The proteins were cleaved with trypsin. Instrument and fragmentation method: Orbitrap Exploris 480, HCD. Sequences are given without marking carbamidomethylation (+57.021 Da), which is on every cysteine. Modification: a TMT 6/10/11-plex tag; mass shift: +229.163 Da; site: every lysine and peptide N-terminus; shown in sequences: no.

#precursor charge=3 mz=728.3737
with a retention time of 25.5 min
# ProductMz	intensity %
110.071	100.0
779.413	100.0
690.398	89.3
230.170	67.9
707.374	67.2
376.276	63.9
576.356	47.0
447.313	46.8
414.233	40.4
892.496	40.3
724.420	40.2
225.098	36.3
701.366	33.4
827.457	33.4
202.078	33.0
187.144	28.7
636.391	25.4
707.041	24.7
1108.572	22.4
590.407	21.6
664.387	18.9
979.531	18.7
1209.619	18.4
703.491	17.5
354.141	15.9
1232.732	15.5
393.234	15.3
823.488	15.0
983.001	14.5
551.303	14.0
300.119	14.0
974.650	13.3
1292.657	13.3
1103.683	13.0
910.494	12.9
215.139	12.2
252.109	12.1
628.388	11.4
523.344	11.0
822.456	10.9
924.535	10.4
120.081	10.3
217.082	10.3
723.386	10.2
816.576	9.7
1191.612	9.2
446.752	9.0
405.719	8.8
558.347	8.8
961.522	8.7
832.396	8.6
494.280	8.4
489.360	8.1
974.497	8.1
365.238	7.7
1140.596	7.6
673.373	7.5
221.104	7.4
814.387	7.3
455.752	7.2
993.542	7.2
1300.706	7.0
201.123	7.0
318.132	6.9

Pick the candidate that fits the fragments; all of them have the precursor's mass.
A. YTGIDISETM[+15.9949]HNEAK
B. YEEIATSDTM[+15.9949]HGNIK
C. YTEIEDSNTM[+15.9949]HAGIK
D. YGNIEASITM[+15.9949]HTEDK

Which one? A, YTGIDISETM[+15.9949]HNEAK. Looking at matched b and y ions, we get 16 for A, 3 for B, 4 for C and 2 for D.

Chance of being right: 99%
Ions assigned: 110.071 (imm. H); 201.123 (int. IS); 217.082 (int. SE); 230.170 (intact tag); 252.109 (int. HN); 300.119 (int. SET-H2O); 318.132 (int. SET); 365.238 (a1); 376.276 (y1); 393.234 (b1); 405.719 (y5-NH3^2); 414.233 (y5^2); 447.313 (y2); 494.280 (b2); 551.303 (b3); 558.347 (y3-H2O); 576.356 (y3); 636.391 (a4); 664.387 (b4); 673.373 (y4-NH3); 690.398 (y4); 707.041 (prec-CH4SO^3); 779.413 (b5); 827.457 (y5); 892.496 (b6); 910.494 (y6-CH4SO); 961.522 (b7-H2O); 974.497 (y6); 979.531 (b7); 1108.572 (b8); 1191.612 (b9-H2O); 1209.619 (b9); 1292.657 (b10-CH4SO)